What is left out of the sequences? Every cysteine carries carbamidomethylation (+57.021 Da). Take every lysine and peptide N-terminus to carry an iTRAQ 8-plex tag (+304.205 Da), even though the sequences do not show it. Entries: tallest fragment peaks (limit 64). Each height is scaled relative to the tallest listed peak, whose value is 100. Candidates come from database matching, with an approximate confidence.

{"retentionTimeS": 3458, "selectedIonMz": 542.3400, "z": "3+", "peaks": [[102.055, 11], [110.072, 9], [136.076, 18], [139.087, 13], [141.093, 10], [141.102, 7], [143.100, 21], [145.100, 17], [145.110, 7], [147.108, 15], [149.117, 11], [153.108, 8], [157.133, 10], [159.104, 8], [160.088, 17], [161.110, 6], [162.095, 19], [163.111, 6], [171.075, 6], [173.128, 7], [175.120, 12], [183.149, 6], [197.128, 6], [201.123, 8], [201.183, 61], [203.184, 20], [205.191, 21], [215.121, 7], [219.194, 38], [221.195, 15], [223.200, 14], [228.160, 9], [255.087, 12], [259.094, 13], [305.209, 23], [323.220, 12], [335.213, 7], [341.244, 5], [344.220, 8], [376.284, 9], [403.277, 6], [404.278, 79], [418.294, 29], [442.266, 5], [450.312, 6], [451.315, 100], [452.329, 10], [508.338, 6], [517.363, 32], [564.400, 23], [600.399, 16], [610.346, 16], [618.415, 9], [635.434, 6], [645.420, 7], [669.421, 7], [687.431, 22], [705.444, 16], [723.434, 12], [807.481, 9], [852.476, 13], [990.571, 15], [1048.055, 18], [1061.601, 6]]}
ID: VLTSLGDAIK, 0.99
Chemical formula: C59[13C]14H129N17[15N]2O21; Explained intensity: 37%; Bond coverage: 8 of 9; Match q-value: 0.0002; Residues whose order the peaks leave open: G6-D7
Marked peaks: 451.315 = y1, 564.400 = y2, 635.434 = y3, 807.481 = y5, 404.278 = b1, 517.363 = b2, 618.415 = b3, 705.444 = b4, 990.571 = b7, 1061.601 = b8, 600.399 = b3-H2O, 687.431 = b4-H2O, 376.284 = a1, 305.209 = whole tag

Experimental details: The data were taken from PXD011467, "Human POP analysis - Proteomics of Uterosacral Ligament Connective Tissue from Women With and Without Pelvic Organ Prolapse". Species sampled: Homo sapiens. Sample conditions: material: uterosacral ligament connective tissue. Digestion of the proteins employed trypsin. Acquisition instrument: Q Exactive.